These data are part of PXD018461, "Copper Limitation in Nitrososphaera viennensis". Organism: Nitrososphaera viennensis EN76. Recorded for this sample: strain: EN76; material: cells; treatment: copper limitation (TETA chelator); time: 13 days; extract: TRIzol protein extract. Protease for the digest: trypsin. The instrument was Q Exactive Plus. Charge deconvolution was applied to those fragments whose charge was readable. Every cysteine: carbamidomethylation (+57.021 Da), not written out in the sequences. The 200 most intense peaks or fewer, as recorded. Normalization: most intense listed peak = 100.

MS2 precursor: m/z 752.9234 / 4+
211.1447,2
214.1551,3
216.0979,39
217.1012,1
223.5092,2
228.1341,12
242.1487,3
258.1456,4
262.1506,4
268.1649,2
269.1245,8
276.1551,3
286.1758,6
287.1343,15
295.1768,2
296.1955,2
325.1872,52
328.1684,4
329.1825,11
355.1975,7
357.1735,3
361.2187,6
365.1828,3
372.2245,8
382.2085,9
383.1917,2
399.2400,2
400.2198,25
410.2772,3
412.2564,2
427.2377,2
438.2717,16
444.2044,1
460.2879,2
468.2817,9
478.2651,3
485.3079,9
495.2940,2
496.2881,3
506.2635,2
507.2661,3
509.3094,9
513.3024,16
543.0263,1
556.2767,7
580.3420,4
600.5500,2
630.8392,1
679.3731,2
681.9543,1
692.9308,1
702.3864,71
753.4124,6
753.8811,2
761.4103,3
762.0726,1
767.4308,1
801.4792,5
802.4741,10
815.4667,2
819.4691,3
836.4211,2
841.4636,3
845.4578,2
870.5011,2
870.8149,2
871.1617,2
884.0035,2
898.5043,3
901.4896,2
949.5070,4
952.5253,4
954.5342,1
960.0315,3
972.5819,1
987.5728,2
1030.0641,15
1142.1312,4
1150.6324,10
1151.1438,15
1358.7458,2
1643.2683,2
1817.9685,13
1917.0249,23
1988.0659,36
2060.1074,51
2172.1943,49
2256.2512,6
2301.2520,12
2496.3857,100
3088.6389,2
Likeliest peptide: IATNLPVQIAAVQALRGPQDHIPVMVEK (almost certain, 99%)
Mods: none
Elemental formula: C134H226N38O38S
Precursor error: +0.1 ppm
Bonds covered: 15 of 27
Protein: Aminotransferase (NVIE_027470, A0A060HKI3)
Protein positions: 269-296
Taxon: Nitrososphaera viennensis
Order taken from the database: I1-T3, P6-V7, A14-D20, P23-V24, M25-V26, E27-K28
Peak assignments:
internal-LP 211.14
internal-QI-CO 214.16
internal-TN 216.10
internal-TN iso1 217.10
internal-NL 228.13
internal-QI 242.15
y2-H2O+ 258.15
b3-H2O+ 268.16
internal-ATN-H2O 269.12
y2+ 276.16
b3+ 286.18
internal-ATN 287.13
internal-NLP 325.19
internal-PVM 328.17
internal-TNL 329.18
a4+ 372.22
b4-H2O+ 382.21
b4-NH3+ 383.19
b4+ 400.22
internal-VQIA 412.26
internal-PVMV 427.24
internal-LPVQ 438.27
a5+ 485.31
b5-H2O+ 495.29
y4+ 506.26
internal-PVQIA 509.31
b5+ 513.30
internal-PVMVE 556.28
internal-PVQIAA 580.34
y6+ 702.39
y21+++ 767.43
y7+ 815.47
b8-H2O+ 819.47
y15++ 845.46
y24+++ 870.50
y8+ 952.53
y19++ 1030.06
y21-NH3++ 1142.13
y21++ 1150.63
y21++ iso1 1151.14
b26-NH3++ 1358.75
y16+ 1817.97
y17+ 1917.02
y18+ 1988.07
y20+ 2172.19
y23+ 2496.39